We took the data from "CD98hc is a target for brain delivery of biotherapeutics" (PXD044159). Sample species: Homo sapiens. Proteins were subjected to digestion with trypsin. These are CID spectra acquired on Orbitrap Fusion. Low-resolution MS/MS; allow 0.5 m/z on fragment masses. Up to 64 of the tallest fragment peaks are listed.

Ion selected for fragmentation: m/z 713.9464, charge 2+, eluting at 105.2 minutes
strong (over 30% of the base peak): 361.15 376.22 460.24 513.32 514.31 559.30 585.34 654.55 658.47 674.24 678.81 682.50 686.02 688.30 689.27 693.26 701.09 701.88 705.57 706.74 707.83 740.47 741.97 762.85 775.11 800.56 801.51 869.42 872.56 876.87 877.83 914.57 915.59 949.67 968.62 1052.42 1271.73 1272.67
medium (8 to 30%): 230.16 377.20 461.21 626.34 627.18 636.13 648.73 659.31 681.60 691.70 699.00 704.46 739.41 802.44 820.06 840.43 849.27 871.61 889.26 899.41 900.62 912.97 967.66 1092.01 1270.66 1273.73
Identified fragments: 376.22: y_1, 513.32: y_2, 626.34: y_3, 739.41: y_4, 967.66: y_6, 361.15: b_1, 460.24: b_2, 559.30: b_3, 688.30: b_4, 914.57: b_6, 689.27: b_4 isotope
Peptide: [TMT6plex]-MVVELLHK[TMT6plex] 0.99
Mods: a TMT 6/10/11-plex tag on the N-terminus and a TMT 6/10/11-plex tag on K8
Calculated mass: 1425.8783 Da
Mass error: -0.1 ppm
Cleavages seen: 7 of 7
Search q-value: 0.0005
Protein match: Ankyrin-1 (ANK1, P16157)
Organism: Homo sapiens
Order taken from the database: none